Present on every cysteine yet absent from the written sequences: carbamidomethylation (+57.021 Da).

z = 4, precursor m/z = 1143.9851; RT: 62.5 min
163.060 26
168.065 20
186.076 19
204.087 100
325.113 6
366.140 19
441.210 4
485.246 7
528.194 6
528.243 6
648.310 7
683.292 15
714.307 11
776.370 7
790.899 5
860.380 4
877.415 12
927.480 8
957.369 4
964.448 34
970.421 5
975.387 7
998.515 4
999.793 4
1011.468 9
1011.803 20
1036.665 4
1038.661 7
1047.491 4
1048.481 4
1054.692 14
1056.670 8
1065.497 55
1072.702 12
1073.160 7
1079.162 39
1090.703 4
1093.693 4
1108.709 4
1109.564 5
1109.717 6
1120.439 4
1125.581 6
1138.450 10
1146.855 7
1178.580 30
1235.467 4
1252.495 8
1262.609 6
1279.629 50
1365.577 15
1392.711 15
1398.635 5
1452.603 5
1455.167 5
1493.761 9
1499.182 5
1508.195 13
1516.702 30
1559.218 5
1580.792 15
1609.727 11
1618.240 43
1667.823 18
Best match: TPQNSADCTYN(+1540.53)LSSTLTLTSTQYNSHK [90%]
Elemental formula: C184H294N38O94S
Theoretical neutral mass: 4571.9114 Da
Explained intensity: 77%
Backbone bonds with an ion: 18 of 26
Precursor neutral mass: 4571.911 Da
Order not fixed by the main ion series: T1-N4, A6-D7, C8-T9, N24-K27
Peak labels: 168.065: ox HexNAc-2H2O | 186.076: ox HexNAc-H2O | 204.087: ox HexNAc | 366.140: ox HexHexNAc | 441.210: b4+ | 485.246: y4+ | 528.194: ox Hex2HexNAc | 528.243: b5+ | 648.310: y5+ | 714.307: b7+ | 776.370: y6+ | 790.899: y14++ | 877.415: y7+ | 957.369: b9-H2O+ | 964.448: y8+ | 975.387: b9+ | 1011.468: Y0+++ | 1011.803: Y0+++ iso1 | 1047.491: y9-H2O+ | 1065.497: y9+ | 1079.162: Y1+++ | 1120.439: b10-H2O+ | 1138.450: b10+ | 1146.855: Y2+++ | 1178.580: y10+ | 1235.467: b11-NH3+ | 1252.495: b11+ | 1262.609: y11-NH3+ | 1279.629: y11+ | 1365.577: b12+ | 1392.711: y12+ | 1452.603: b13+ | 1493.761: y13+ | 1516.702: Y0++ | 1580.792: y14+ | 1618.240: Y1++ | 1667.823: y15+

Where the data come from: Biological source: Homo sapiens. Sample conditions: strain: HEK-293T; material: cells; genotype: transient overexpression of murine AIB1 exon 5 skipped isoform (AIB1∆5); time: 24 h after transfection; treatment: pull-down with anti-AIB1 antibody; extract: AIB1 immunoprecipitate. enzyme=trypsin. Spectra from Orbitrap Fusion Lumos, fragmentation method HCD.